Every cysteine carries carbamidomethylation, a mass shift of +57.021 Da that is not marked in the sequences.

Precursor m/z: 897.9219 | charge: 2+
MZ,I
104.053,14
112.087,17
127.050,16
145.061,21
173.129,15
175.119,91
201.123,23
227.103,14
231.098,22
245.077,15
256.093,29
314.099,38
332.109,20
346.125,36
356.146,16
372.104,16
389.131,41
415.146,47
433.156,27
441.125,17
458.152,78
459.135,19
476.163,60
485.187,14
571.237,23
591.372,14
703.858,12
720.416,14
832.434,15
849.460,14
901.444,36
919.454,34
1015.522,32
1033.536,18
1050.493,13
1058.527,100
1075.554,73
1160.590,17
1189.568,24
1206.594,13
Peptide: (carb)-TEDSLMPEEEFLRR
Confidence: almost certain, 99%
Runners-up: none
Formula: C75H119N21O28S
Error: +2.1 ppm
Backbone bonds with an ion: 9 of 13
Fragment matches: 175.119 (y1), 591.372 (y4), 720.416 (y5), 849.460 (y6), 1075.554 (y8), 1206.594 (y9), 703.858 (y11++), 145.061 (b1), 389.131 (b3), 476.163 (b4), 832.434 (y6-NH3), 1058.527 (y8-NH3), 1189.568 (y9-NH3), 256.093 (b2-H2O), 458.152 (b4-H2O), 571.237 (b5-H2O), 173.129 (internal-SL-CO), 201.123 (internal-SL), 227.103 (internal-PE), 245.077 (internal-ED), 314.099 (internal-EDS-H2O), 332.109 (internal-EDS), 356.146 (internal-PEE), 485.187 (internal-PEEE), 104.053 (imm(M)), 112.087 (imm(R-NH3))

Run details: This one is from Homo sapiens. Sample details: clinical group: histologically normal; time: adult; material: CD4+ T cells; extract: basic reversed-phase peptide fractionation; method: basic reversed-phase fractionation, LTQ Orbitrap Velos; fraction: 20. Digestion protease: trypsin. The method of fragmentation was HCD.